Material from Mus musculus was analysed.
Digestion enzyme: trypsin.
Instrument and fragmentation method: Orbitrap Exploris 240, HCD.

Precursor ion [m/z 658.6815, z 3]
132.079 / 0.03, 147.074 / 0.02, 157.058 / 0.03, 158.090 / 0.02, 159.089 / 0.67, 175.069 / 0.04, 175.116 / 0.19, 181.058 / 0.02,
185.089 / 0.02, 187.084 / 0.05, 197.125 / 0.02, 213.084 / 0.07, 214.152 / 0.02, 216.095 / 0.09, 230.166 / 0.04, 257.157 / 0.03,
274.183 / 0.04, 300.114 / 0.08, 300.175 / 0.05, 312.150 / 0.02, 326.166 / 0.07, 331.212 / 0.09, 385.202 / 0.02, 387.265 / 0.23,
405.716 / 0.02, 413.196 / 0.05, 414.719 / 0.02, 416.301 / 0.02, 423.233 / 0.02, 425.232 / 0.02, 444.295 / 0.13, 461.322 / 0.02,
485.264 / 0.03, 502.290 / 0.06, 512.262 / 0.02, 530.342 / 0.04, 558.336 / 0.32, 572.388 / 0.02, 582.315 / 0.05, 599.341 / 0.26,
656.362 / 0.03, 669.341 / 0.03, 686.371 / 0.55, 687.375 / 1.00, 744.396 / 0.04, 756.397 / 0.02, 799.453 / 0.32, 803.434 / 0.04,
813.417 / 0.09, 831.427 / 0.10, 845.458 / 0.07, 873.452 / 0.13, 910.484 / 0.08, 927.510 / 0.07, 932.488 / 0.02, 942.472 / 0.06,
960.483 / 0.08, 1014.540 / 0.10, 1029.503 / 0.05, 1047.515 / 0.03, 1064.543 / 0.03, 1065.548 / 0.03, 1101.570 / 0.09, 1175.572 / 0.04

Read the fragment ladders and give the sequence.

The uncharged mass of the precursor at m/z 658.6815 (3+) is 1973.023 Da.

y ladder from the C-terminus, baseline water + proton = 19.018:
y1 175.116: +156.098 = R
y2 274.183: +99.067 = V
y3 387.265: +113.082 = L/I
y4 502.290: +115.025 = D
y5 599.341: +97.051 = P
y6 686.371: +87.030 = S
y7 799.453: +113.082 = L/I
y8 927.510: +128.057 = Q
y9 1014.540: +87.030 = S
y10 1101.570: +87.030 = S
MH+ minus the last y ion: 872.46 = a stretch that the mass alone does not identify

b series, N-terminal residue first, counted from a proton (1.007):
b1 331.212: +330.205 = T with the terminal +229.16
b2 444.295: +113.083 = L/I
b3 558.336: +114.041 = N
b4 687.375: +129.039 = E
b5 873.452: +186.077 = W
b6 960.483: +87.031 = S
b7 1047.515: +87.032 = S
b8 1175.572: +128.057 = Q

The peptide assignment is (tmt)-TLNEWSSQISPDLVR, for which the calculated mass is 1973.042 Da. The masses do not tell L from I, so that choice is not read from the ladders.

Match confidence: 99%
Ions assigned:
147.074  SS-CO internal
157.058  SS-H2O internal
158.090  y1-NH3
159.089  immonium W
175.069  SS internal
175.116  y1
185.089  SP internal
213.084  PD internal
216.095  SQ internal
230.166  intact tag
257.157  y2-NH3
274.183  y2
300.114  SPD internal
300.175  y5(2+)
326.166  PDL internal
331.212  b1
387.265  y3
413.196  ISPD internal
416.301  a2
425.232  PDLV internal
444.295  b2
485.264  y4-NH3
502.290  y4
530.342  a3
558.336  b3
582.315  y5-NH3
599.341  y5
669.341  y6-NH3
686.371  y6
687.375  b4
799.453  y7
845.458  a5
873.452  b5
910.484  y8-NH3
927.510  y8
932.488  a6
942.472  b6-H2O
960.483  b6
1014.540  y9
1029.503  b7-H2O
1047.515  b7
1101.570  y10
1175.572  b8